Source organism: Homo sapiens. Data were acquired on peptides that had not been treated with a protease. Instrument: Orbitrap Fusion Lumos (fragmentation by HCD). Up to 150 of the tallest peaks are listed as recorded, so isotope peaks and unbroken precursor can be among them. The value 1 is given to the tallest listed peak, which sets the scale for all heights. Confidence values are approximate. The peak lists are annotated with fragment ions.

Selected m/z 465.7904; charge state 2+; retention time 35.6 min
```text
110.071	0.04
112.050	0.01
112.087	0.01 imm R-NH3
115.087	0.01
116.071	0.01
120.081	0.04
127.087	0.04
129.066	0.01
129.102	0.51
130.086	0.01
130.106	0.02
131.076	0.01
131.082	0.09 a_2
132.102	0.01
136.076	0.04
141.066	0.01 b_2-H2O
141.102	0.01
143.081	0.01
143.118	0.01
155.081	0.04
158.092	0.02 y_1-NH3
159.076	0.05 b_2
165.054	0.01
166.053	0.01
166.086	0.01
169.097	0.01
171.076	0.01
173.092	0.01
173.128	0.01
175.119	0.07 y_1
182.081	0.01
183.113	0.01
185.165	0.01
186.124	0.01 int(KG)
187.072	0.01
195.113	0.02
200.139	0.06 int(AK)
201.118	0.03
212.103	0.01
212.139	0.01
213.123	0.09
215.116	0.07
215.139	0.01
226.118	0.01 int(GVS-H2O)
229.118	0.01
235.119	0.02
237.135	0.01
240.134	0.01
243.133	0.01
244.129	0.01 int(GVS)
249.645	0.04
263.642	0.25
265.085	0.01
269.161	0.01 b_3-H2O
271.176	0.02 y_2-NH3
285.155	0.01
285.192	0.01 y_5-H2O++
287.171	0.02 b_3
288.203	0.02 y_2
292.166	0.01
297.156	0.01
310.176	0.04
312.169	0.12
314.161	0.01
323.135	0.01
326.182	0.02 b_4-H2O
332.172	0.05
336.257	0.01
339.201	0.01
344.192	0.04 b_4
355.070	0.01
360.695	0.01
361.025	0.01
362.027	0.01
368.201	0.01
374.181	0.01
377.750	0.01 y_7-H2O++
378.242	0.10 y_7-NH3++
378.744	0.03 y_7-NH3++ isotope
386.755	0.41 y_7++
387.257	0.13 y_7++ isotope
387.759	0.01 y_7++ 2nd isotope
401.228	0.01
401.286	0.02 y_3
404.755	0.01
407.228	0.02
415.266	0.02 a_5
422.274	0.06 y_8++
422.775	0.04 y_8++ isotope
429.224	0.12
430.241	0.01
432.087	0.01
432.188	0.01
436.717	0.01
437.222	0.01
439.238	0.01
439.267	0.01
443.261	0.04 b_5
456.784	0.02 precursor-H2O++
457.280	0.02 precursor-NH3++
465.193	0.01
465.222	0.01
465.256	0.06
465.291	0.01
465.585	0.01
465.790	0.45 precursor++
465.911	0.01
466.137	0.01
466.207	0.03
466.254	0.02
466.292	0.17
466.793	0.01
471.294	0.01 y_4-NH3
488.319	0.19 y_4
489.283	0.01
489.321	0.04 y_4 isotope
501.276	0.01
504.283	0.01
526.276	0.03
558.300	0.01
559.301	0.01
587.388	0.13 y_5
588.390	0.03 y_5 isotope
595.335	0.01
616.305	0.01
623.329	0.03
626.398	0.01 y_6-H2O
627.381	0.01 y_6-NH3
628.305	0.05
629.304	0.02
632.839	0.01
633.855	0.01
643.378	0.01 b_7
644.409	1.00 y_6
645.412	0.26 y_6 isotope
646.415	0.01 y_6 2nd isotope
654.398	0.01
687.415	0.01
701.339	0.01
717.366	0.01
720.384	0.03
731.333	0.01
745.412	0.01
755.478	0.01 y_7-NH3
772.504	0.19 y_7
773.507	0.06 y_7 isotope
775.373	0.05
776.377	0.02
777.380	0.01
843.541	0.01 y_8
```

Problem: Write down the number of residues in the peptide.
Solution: 9 residues long.

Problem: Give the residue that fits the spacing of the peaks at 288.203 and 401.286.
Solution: The difference is 113.083, which corresponds to leucine or isoleucine (L/I), residue mass 113.084.

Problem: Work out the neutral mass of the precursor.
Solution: Multiplying (m/z − 1.00728) by 2 gives a neutral mass of 929.566 Da.

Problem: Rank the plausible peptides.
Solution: SAKGVSILR
Assignment confidence: 99%

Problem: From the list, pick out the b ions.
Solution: b2, b3, b4, b5 and b7.

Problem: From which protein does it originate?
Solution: Serine/threonine-protein kinase 4 (STK4, Q13043), residues 283 to 291.